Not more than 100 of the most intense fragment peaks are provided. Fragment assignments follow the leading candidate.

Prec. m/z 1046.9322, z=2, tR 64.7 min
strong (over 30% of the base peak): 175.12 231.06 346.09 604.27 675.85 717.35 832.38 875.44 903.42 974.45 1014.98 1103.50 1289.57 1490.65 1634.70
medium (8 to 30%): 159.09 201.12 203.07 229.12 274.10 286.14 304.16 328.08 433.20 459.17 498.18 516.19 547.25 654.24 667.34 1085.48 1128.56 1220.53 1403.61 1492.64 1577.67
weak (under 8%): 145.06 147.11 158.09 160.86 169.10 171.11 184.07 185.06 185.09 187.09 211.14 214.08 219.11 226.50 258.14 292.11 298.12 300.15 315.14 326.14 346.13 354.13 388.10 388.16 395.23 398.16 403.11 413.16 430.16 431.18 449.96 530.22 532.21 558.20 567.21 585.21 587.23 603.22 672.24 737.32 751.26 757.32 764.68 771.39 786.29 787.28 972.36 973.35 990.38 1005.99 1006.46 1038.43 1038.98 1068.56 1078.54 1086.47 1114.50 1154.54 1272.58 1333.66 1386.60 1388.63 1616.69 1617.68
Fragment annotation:
y1: 175.12
y2: 304.16
y3: 433.20
y4: 547.25
y5: 604.27
y6: 717.35
y7: 832.38
y8: 903.42
y9: 974.45
y10: 1103.50
y11: 1289.57
y12: 1403.61
y13: 1490.65
y14: 1577.67
y15: 1634.70
b2: 231.06
b3: 346.09
b4: 459.17
b5: 516.19
b6: 603.22
b9: 990.38
y1-NH3: 158.09
y4-NH3: 530.22
y10-H2O: 1085.48
y10-NH3: 1086.47
y12-NH3: 1386.60
y15-H2O: 1616.69
y15-NH3: 1617.68
b3-H2O: 328.08
b5-H2O: 498.18
b6-H2O: 585.21
b7-H2O: 672.24
b8-H2O: 786.29
b8-NH3: 787.28
b9-H2O: 972.36
b9-NH3: 973.35
a2: 203.07
a4: 431.18
internal GS: 145.06
internal LG: 171.11
internal DL-CO: 201.12
internal DL: 229.12
internal LGS: 258.14
internal DLG: 286.14
internal ADL: 300.15
internal SNW: 388.16
imm. W: 159.09
Suggested sequence: DDDLGSSNWEAADLGNEER [99%]
Mods: none | Elemental formula: C84H125N25O38 | Calculated mass: 2091.8617 Da | Precursor mass error: -5.7 ppm | Bond coverage: 17 of 18

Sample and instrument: Taxonomy: Homo sapiens. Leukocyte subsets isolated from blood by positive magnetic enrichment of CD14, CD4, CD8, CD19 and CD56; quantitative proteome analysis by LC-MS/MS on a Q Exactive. Experimental condition: clinical group: rheumatoid arthritis; material: CD4+ T cells; treatment: tocilizumab; time: 4 months; method: LC-MS/MS Q Exactive. Ions fragmented via HCD.